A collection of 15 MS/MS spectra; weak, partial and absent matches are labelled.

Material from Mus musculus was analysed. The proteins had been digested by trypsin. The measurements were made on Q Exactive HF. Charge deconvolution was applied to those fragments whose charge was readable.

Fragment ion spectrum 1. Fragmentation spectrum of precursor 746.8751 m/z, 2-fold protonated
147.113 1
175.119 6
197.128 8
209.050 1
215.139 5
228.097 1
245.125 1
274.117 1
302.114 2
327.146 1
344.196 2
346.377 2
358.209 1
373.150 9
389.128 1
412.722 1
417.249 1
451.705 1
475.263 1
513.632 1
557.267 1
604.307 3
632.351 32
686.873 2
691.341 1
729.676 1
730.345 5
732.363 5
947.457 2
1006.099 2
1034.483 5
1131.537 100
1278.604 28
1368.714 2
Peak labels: {"y1 +R": 175.119, "y4 +AQT": 475.263, "y5 +E": 604.307, "y6 +Q": 732.363, "y8 +SQ": 947.457, "y9 +S": 1034.483, "y10 +P": 1131.537, "y11 +F": 1278.604, "b2 +IT": 215.139, "y10-18(2+)": 557.267, "b2-18": 197.128, "b3-18": 344.196}
Assignment: ITFPSSQQEAQTR, probability 99%
Modified residues: none
Precursor error: +2.6 ppm

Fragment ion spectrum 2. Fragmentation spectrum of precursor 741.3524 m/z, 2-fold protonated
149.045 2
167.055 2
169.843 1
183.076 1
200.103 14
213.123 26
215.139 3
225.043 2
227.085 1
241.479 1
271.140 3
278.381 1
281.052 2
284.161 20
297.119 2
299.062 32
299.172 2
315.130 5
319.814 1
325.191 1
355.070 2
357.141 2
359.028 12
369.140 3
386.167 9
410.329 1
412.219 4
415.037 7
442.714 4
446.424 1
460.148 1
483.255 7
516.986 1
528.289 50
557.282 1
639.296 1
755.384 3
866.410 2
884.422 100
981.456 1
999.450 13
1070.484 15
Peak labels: {"y6": 528.289, "y10": 884.422, "y10(2+)": 442.714, "y11 +D": 999.450, "y12 +A": 1070.484, "b2 +[Acetyl]-AV": 213.123, "b3 +A": 284.161, "b4 +Q": 412.219, "b5 +A": 483.255, "y10-18": 866.410, "internal AQ": 200.103, "internal AQA": 271.140, "internal VAQ": 299.172, "internal QAD": 315.130, "internal DPGS": 357.141, "internal AQAD": 386.167}
Assignment: [Acetyl]-AVAQADPGSDPAGGAR, probability 90%
Modified residues: acetylation on the N-terminus
Precursor error: -0.3 ppm

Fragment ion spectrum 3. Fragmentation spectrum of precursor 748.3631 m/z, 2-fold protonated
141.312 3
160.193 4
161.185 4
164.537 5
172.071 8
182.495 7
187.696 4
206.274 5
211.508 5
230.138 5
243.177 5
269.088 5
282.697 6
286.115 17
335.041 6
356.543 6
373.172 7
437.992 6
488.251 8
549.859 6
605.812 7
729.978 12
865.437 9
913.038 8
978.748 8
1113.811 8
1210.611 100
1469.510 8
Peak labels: {"y9": 865.437, "y12 +PTF": 1210.611, "y12(2+)": 605.812, "b2 +NG": 172.071, "b3 +N": 286.115, "b3-17": 269.088, "internal PTFAA": 488.251}
Assignment: NGNPTFAAVAAGYDK, probability 60%

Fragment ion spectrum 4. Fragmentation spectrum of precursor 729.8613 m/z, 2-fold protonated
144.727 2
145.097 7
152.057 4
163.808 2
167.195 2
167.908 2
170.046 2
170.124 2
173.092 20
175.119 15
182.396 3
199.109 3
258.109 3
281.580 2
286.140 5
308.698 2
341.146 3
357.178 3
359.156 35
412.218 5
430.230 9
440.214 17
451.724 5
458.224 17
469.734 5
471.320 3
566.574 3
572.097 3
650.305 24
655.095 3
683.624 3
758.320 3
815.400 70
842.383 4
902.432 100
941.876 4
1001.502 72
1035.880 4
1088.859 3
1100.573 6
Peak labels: {"y1 +R": 175.119, "y8": 815.400, "y9 +S": 902.432, "y9(2+)": 451.724, "y10 +V": 1001.502, "y11 +V": 1100.573, "b2 +TA": 173.092, "b4 +AD": 359.156, "b5 +V": 458.224, "b4-18": 341.146, "b5-18": 440.214, "a2": 145.097, "a5": 430.230, "internal AAD": 258.109, "internal ADV": 286.140, "internal AADV": 357.178}
Assignment: TAADVVSPGANSVDR, probability 90%
Modified residues: none
Precursor error: -2.0 ppm

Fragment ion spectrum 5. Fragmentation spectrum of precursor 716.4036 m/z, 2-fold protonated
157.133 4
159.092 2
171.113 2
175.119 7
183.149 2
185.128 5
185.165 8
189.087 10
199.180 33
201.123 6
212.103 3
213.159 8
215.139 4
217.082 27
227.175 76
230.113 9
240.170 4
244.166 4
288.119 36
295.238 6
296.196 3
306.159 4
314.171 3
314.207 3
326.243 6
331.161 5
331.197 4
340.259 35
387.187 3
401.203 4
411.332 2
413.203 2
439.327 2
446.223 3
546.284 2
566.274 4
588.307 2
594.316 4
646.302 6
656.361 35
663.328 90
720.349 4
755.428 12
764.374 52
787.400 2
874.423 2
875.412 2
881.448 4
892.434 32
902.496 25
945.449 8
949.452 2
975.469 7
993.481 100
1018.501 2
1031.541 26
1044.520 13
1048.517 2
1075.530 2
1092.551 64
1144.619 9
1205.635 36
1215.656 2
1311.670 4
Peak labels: {"y1 +R": 175.119, "y2 +M": 306.159, "y4 +PY": 566.274, "y5 +P": 663.328, "y6 +T": 764.374, "y7 +Q": 892.434, "y8 +T": 993.481, "y9 +V": 1092.551, "y10 +I": 1205.635, "b2 +IL": 227.175, "b3 +I": 340.259, "b4 +V": 439.327, "y5-17": 646.302, "y7-18": 874.423, "y7-17": 875.412, "y8-18": 975.469, "y9-17": 1075.530, "y10-18(2+)": 594.316, "a2": 199.180, "a4": 411.332, "internal IV-28": 185.165, "internal VT": 201.123, "internal TQ-18": 212.103, "internal IV": 213.159, "internal TQ": 230.113, "internal IVT-18": 296.196, "internal IVT": 314.207, "internal LIV": 326.243, "internal TQT": 331.161}
Assignment: ILIVTQTPPYMR, probability 99%
Modified residues: none
Precursor error: -2.0 ppm

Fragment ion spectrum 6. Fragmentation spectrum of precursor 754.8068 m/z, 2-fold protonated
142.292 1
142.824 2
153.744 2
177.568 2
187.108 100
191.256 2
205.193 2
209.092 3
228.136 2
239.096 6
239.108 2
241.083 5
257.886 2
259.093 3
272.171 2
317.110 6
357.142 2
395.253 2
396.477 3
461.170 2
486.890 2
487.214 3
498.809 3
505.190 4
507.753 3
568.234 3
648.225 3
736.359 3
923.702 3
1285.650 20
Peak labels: {"y2 +PA": 187.108, "b5": 505.190, "internal EE-18": 241.083, "internal EE": 259.093, "internal SND": 317.110, "internal AMEE": 461.170}
Assignment: STSNDVAMEEEEPA, probability 60%

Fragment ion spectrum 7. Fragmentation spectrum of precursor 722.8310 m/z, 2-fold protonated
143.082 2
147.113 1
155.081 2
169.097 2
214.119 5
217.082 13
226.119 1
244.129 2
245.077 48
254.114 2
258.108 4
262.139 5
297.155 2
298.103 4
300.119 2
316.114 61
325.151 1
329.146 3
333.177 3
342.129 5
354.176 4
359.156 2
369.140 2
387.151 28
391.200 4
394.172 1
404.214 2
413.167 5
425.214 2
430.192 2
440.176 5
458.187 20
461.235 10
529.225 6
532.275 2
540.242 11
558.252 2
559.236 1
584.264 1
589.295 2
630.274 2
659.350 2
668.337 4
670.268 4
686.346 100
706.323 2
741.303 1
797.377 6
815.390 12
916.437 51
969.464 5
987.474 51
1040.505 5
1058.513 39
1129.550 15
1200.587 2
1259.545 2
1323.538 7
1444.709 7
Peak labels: {"y1 +K": 147.113, "y2 +D": 262.139, "y3 +A": 333.177, "y4 +A": 404.214, "y5 +G": 461.235, "y6 +A": 532.275, "y7 +G": 589.295, "y8 +P": 686.346, "y9 +E": 815.390, "y10 +T": 916.437, "y11 +A": 987.474, "y12 +A": 1058.513, "y13 +A": 1129.550, "y14 +A": 1200.587, "b2 +DE": 245.077, "b3 +A": 316.114, "b4 +A": 387.151, "b5 +A": 458.187, "b6 +A": 529.225, "b7 +T": 630.274, "y2-18": 244.129, "y8-18": 668.337, "y9-18": 797.377, "y11-18": 969.464, "y12-18": 1040.505, "b3-18": 298.103, "b4-18": 369.140, "b5-18": 440.176, "b8-18": 741.303, "a2": 217.082, "a4": 359.156, "a5": 430.192, "internal AA": 143.082, "internal PG": 155.081, "internal AAA": 214.119, "internal PGA": 226.119, "internal AAD": 258.108, "internal PGAGA": 354.176, "internal PGAGAA": 425.214}
Assignment: DEAAAATEPGAGAADK, probability 99%
Modified residues: none
Precursor error: -0.2 ppm

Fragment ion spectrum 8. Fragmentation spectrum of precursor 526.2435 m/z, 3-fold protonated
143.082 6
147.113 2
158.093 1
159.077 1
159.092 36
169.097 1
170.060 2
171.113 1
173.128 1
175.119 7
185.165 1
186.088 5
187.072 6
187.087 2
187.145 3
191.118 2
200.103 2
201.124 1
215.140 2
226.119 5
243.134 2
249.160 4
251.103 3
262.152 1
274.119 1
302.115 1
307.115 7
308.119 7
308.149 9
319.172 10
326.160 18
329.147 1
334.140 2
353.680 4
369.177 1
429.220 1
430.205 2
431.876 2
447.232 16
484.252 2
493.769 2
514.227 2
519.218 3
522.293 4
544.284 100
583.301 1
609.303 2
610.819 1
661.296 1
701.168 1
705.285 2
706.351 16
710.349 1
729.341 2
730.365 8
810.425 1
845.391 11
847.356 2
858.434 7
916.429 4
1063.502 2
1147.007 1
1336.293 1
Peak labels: {"y1 +R": 175.119, "y2 +S": 262.152, "y3 +G": 319.172, "y4 +Q": 447.232, "y5 +P": 544.284, "y6 +W": 730.365, "y7 +D": 845.391, "y8 +A": 916.429, "y9 +F": 1063.502, "b2 +AA": 143.082, "b3 +G": 200.103, "b4 +E": 329.147, "b6 +GQ": 514.227, "b7 +F": 661.296, "b9 +AD": 847.356, "y1-17": 158.093, "y4-18": 429.220, "y4-17": 430.205, "internal GE-28": 159.077, "internal GQ": 186.088, "internal GE": 187.072, "internal PQ": 226.119, "internal DW-28": 274.119, "internal DW": 302.115, "internal FAD": 334.140, "imm. W": 159.092}
Assignment: AAGEGQFADWPQGSR, probability 99%
Modified residues: none
Precursor error: +1.3 ppm

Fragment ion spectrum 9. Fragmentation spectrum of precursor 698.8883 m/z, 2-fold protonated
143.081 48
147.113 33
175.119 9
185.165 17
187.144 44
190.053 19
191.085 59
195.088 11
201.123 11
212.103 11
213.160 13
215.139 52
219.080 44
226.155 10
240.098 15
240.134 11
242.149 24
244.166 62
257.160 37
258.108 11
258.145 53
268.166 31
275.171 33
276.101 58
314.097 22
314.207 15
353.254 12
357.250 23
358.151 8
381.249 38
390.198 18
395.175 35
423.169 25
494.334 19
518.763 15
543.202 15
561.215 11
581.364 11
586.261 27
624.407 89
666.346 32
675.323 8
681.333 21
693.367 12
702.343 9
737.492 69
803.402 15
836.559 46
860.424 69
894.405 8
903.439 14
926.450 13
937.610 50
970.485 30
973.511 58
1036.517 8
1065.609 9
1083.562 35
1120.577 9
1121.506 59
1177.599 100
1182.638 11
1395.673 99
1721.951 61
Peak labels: {"y1 +K": 147.113, "y2 +P": 244.166, "y3 +I": 357.250, "y6 +PAV": 624.407, "y7 +I": 737.492, "y8 +V": 836.559, "y9 +T": 937.610, "b5": 561.215, "y2-18": 226.155, "b3-18": 314.097, "b5-18": 543.202, "internal PAV": 268.166, "internal TVI": 314.207, "internal VIPA": 381.249}
Assignment: DSEQTVIPAVIPK, probability 99%
Modified residues: none
Precursor error: +0.8 ppm

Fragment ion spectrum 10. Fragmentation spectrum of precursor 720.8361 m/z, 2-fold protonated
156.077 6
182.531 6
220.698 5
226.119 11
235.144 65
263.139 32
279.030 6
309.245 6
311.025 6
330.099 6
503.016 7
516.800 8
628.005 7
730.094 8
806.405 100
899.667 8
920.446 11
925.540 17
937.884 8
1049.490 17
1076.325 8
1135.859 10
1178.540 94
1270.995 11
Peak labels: {"y6": 806.405, "y7 +N": 920.446, "y8 +E": 1049.490, "y9 +E": 1178.540, "b2 +YV": 263.139, "a2": 235.144}
Assignment: YVEENPLYEER, probability 90%
Modified residues: none
Precursor error: +0.5 ppm

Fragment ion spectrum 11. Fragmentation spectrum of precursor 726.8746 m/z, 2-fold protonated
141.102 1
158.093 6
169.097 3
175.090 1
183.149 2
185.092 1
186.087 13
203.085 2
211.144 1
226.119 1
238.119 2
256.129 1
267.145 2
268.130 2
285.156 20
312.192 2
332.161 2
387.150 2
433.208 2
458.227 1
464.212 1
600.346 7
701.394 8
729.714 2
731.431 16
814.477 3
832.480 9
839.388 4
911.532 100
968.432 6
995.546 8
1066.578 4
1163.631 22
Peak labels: {"y7": 731.431, "y8 +T": 832.480, "y9 +Y": 995.546, "y10 +A": 1066.578, "y11 +P": 1163.631, "b2 +MA": 203.085, "a2": 175.090, "internal ASP-18": 238.119, "internal ASP": 256.129, "internal TPL": 312.192, "internal PAY": 332.161, "internal PAYT": 433.208}
Assignment: MASPAYTPLTTTAK, probability 90%
Modified residues: none
Precursor error: +1.1 ppm

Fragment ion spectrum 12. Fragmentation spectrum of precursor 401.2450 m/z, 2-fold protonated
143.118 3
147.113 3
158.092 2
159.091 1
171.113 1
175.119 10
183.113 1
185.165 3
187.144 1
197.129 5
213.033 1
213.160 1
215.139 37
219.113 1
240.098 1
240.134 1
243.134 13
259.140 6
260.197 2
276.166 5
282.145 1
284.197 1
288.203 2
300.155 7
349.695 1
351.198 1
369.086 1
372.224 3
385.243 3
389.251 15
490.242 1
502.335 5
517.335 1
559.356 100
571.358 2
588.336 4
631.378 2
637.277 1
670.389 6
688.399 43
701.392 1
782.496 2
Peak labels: {"y1 +R": 175.119, "y2 +T": 276.166, "y3 +I": 389.251, "y4 +I": 502.335, "y5 +G": 559.356, "y6 +E": 688.399, "b2 +LE": 243.134, "b3 +G": 300.155, "y1-17": 158.092, "y2-17": 259.140, "y3-17": 372.224, "y6-18": 670.389, "b3-18": 282.145, "a2": 215.139, "internal GI-28": 143.118, "internal GI": 171.113, "internal GII": 284.197, "internal GIIT": 385.243}
Assignment: LEGIITR, probability 90%
Modified residues: none
Precursor error: -0.2 ppm

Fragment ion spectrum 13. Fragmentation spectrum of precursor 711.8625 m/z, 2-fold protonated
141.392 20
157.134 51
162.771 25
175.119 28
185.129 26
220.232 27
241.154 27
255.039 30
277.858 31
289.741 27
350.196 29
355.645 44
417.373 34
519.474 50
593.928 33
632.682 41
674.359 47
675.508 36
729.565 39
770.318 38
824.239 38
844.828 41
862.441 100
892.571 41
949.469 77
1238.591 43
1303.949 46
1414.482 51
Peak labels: {"y1 +R": 175.119, "y6": 674.359, "y8 +TS": 862.441, "y9 +S": 949.469, "y12 +STT": 1238.591, "b2 +AL": 185.129, "a2": 157.134}
Assignment: ALSTTSTSTINGNR, probability 90%
Modified residues: none
Precursor error: -0.4 ppm

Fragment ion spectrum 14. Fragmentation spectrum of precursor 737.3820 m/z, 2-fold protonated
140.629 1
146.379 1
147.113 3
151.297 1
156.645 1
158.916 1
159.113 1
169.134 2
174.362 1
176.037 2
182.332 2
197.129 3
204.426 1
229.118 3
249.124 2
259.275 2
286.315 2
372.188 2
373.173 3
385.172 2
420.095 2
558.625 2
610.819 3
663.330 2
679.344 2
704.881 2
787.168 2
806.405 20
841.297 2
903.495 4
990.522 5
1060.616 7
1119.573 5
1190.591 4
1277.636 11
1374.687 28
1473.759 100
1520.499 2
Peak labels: {"y1 +K": 147.113, "y10": 903.495, "y11 +S": 990.522, "y12 +E": 1119.573, "y14 +SA": 1277.636, "y15 +P": 1374.687, "b2 +VP": 197.129, "a2": 169.134, "precursor": 1473.759, "internal PSAE": 385.172}
Assignment: VPSAESGGGLQSSAVK, probability 90%
Modified residues: none
Precursor error: +1.6 ppm

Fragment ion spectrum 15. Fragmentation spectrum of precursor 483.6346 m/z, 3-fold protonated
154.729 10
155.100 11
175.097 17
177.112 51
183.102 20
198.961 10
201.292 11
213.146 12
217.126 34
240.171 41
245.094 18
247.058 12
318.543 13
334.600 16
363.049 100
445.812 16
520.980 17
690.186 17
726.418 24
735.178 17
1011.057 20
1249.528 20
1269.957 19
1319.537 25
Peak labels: {"b3(2+) +[Gln->pyro-Glu]-QKL": 177.112}
Assignment: [Gln->pyro-Glu]-QKLLEKQLPLQK, probability 55%